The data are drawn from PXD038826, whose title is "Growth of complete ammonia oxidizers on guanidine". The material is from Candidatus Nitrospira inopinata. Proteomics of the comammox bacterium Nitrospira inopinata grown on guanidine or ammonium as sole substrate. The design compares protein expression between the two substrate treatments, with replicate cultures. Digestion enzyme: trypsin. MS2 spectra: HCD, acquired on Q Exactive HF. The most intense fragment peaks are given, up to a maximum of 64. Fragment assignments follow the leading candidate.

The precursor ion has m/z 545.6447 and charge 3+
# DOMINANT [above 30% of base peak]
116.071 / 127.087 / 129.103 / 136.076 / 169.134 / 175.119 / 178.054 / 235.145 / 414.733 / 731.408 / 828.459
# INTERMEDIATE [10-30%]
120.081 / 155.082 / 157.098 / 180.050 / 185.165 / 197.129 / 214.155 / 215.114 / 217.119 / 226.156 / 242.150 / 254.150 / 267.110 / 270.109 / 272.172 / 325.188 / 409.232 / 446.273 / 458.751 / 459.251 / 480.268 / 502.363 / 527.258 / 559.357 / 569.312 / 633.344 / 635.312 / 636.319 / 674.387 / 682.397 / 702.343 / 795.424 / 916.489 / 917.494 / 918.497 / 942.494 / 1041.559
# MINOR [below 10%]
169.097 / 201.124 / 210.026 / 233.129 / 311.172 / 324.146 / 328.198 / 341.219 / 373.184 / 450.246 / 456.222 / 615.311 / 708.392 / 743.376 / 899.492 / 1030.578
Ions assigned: y(1) at 175.119 | y(2) at 272.172 | y(3) at 409.232 | y(4) at 480.268 | y(6) at 708.392 | y(7) at 795.424 | y(8) at 942.494 | y(9) at 1041.559 | b(2) at 157.098 | b(3) at 254.150 | y(10)-NH3++ at 569.312 | y(11)-NH3++ at 633.344 | y(13)-NH3++ at 731.408 | a(2) at 129.103 | a(3) at 226.156 | int(PVQ) at 325.188 | int(VQI) at 341.219 | imm(F) at 120.081
Proposed peptide: VGPVQIVFSGK(+43.01)AHPR (90%)
Modifications: carbamylation on K11; Elemental formula: C74H119N23O19; Matched intensity: 25%; Cleavages seen: 10 of 14; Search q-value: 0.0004; Protein match: Alpha-glucan phosphorylase (glgP, A0A0S4KMM3); Position in protein: 399-413; Observed mass: 1633.912 Da